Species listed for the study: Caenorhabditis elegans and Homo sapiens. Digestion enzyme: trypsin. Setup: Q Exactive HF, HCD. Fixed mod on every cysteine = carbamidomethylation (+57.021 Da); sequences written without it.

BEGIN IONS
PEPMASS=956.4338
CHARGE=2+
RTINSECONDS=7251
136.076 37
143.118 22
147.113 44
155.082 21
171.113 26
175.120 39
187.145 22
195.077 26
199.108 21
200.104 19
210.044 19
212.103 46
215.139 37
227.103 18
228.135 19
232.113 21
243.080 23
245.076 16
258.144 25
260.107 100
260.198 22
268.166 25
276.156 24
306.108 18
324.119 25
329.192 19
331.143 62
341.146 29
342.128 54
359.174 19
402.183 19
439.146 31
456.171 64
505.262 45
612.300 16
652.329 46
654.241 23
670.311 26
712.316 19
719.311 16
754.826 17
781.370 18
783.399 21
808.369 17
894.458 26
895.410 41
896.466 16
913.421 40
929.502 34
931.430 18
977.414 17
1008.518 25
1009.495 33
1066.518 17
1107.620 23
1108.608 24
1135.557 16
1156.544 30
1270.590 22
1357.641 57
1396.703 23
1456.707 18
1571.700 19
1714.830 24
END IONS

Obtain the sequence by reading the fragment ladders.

The precursor at m/z 956.4338 with charge 2+ has a neutral mass of 1910.853 Da.

Stepping through the y ions from the C-terminus, beginning from water plus a proton (19.018):
y1 147.113: +128.095 = K
y2 276.156: +129.043 = E
y4 505.262: +229.106 = a gap that fits Q + T (order open)
y5 652.329: +147.067 = F
y6 781.370: +129.041 = E
y7 894.458: +113.088 = L/I
y8 1009.495: +115.037 = D
y9 1156.544: +147.049 = F
y10 1270.590: +114.046 = N
y11 1357.641: +87.051 = S
y12 1456.707: +99.066 = V
MH+ minus the last y ion: 455.15 = a gap that this step does not resolve

From the N-terminus, the b series, with one proton (1.007) as its origin:
b2 212.103: +211.096 = a gap that fits N + P (order open)
b3 341.146: +129.043 = E
b4 456.171: +115.025 = D

Partial sequence: <211.096>EDVSNFDLEF<229.106>EK. L stands for leucine or isoleucine, which have the same mass.

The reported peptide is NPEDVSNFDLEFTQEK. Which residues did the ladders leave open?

NP weighs 211.096, for the gap of 211.096.
TQ weighs 229.106, for the gap of 229.106.
Its calculated mass is 1910.853 Da, and the precursor gives 1910.853.

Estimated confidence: near certain
Marked peaks: y_1 +K at 147.113; y_2 +E at 276.156; y_4 +TQ at 505.262; y_5 +F at 652.329; y_6 +E at 781.370; y_7 +L at 894.458; y_8 +D at 1009.495; y_9 +F at 1156.544; y_10 +N at 1270.590; y_11 +S at 1357.641; y_12 +V at 1456.707; y_13 +D at 1571.700; b_2 +NP at 212.103; b_3 +E at 341.146; b_4 +D at 456.171; y_2-H2O at 258.144; y_11-H2O++ at 670.311; b_2-NH3 at 195.077; b_3-NH3 at 324.119; b_4-NH3 at 439.146; int(PED) at 342.128